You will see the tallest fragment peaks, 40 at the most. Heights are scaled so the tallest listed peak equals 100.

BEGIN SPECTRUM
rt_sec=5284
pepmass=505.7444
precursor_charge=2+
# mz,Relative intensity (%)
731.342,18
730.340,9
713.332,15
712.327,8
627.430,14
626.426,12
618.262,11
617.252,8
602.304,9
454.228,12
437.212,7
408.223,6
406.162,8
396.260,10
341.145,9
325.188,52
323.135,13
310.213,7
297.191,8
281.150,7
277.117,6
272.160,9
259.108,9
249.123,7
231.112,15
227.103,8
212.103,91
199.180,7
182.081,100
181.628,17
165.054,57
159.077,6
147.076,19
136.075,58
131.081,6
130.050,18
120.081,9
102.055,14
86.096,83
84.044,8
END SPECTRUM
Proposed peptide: EFEPNLVY (secure)
Calculated monoisotopic mass: 1009.4757 Da
Mass error: -1.4 ppm
Bond coverage: 5 of 7
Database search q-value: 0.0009
Protein match: Magnesium-protoporphyrin IX monomethyl ester [oxidative] cyclase, chloroplastic (CRD1, Q9M591)
Location: 402-409
Taxon: Arabidopsis thaliana
Observed mass: 1009.474 Da
Residues the ladder does not order: E1-F2, P4-N5
Peak annotations:
m/z 182.081: y1
m/z 281.150: y2
m/z 277.117: b2
m/z 406.162: b3
m/z 617.252: b5
m/z 730.340: b6
m/z 259.108: b2-H2O
m/z 712.327: b6-H2O
m/z 102.055: a1
m/z 249.123: a2
m/z 212.103: internal PN
m/z 227.103: internal EP
m/z 323.135: internal EPN-H2O
m/z 325.188: internal PNL
m/z 341.145: internal EPN
m/z 454.228: internal EPNL
m/z 84.044: Imm-E-H2O
m/z 86.096: Imm-L/I
m/z 120.081: Imm-F
m/z 136.075: Imm-Y

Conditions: In terms of species, the sample is from Arabidopsis thaliana. Conditions of this sample: genotype: DCS2 overexpression (YFP tag); treatment: immunoprecipitation bait DCS2 (YFP tag). Enzymatic digestion was performed using trypsin. Peptides were fragmented with HCD and the spectra were recorded on Orbitrap Fusion.